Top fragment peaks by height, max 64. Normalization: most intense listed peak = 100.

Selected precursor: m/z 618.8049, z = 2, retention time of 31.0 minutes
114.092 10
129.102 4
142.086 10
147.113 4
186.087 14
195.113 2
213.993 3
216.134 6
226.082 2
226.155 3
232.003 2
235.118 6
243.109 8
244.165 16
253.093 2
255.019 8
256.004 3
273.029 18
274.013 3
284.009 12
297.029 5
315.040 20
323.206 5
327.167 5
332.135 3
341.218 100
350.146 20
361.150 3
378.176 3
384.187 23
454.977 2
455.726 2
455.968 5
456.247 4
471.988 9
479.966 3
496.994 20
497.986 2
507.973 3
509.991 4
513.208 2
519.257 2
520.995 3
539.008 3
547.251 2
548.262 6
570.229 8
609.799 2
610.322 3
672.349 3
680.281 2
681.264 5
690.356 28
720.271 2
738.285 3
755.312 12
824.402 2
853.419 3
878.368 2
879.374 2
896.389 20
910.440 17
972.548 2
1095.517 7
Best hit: (ac)-VGQGYPHDPPK
Probability: 0.99
Runners-up: none close
PTMs: acetylation on the N-terminus
Molecular formula: C56H81N15O17
Mass error: +1.4 ppm
Share of listed intensity explained: 64%
Bond coverage: 8 of 10
Neutral mass: 1235.595 Da
Order not shown by the fragments: G2-Q3, P6-H7
Fragment annotation: [(114.092, "a1"), (129.102, "y1-18"), (142.086, "b1"), (147.113, "y1"), (186.087, "internal GQ"), (195.113, "internal PP"), (226.155, "y2-18"), (235.118, "internal PH"), (243.109, "internal GQG"), (244.165, "y2"), (253.093, "internal HD"), (323.206, "y3-18"), (327.167, "b3"), (341.218, "y3"), (350.146, "internal PHD"), (384.187, "b4"), (455.726, "y8(2+)"), (456.247, "y4"), (513.208, "internal YPHD"), (519.257, "a5"), (547.251, "b5"), (548.262, "y10(2+)"), (609.799, "prec-18(2+)"), (672.349, "y6-18"), (690.356, "y6"), (853.419, "y7"), (896.389, "b8"), (910.440, "y8"), (1095.517, "y10")]

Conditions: Origin (species): Homo sapiens. The protease used was trypsin. The method of fragmentation was HCD.